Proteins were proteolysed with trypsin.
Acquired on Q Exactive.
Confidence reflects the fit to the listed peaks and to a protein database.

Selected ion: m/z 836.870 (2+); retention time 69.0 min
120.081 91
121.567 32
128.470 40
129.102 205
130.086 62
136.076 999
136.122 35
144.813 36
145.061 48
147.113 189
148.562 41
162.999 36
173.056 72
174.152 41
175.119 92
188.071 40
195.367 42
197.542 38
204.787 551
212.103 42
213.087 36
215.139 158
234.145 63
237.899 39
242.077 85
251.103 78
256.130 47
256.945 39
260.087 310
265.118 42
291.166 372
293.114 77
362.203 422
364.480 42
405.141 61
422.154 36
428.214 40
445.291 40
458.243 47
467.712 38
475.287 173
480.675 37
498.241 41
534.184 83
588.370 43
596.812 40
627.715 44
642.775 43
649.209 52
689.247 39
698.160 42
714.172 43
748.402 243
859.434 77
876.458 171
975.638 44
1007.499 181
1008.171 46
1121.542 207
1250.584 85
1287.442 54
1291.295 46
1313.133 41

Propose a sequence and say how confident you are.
{"DGSYENMQC(cam)LLAGSK": "99%"}

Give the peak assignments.
129.102,y1-H2O
130.086,y1-NH3
136.076,imm(Y)
145.061,a2
147.113,y1
173.056,b2
234.145,y2
242.077,b3-H2O
251.103,int SY
260.087,b3
265.118,int YE-CO
291.166,y3
293.114,int YE
362.203,y4
405.141,b4-H2O
458.243,int C(cam)LLA
475.287,y5
534.184,b5-H2O
588.370,y6
649.209,b6-NH3
748.402,y7
859.434,y8-NH3
876.458,y8
1007.499,y9
1121.542,y10
1250.584,y11